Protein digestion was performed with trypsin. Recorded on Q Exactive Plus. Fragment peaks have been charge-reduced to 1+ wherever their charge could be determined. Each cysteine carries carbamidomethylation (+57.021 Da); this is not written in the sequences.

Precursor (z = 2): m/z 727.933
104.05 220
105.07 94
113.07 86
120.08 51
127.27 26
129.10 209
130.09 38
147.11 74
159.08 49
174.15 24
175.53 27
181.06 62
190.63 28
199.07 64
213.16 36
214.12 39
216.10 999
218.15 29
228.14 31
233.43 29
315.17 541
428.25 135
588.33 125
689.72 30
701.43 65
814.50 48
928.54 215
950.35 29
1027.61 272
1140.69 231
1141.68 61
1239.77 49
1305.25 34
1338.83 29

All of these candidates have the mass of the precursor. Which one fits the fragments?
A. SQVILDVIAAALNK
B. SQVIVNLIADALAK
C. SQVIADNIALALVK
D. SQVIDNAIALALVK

SQVIVNLIADALAK, choice B. b and y ions that find a matching peak: 7 for A, 12 for B, 7 for C and 7 for D.

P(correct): 0.99
Peak labels: 129.10 -> y1-H2O | 130.09 -> y1-NH3 | 147.11 -> y1 | 199.07 -> b2-NH3 | 213.16 -> internal VI | 214.12 -> internal VN | 216.10 -> b2 | 218.15 -> y2 | 228.14 -> internal QV | 315.17 -> b3 | 428.25 -> b4 | 588.33 -> y6 | 701.43 -> y7 | 814.50 -> y8 | 928.54 -> y9 | 1027.61 -> y10 | 1140.69 -> y11 | 1239.77 -> y12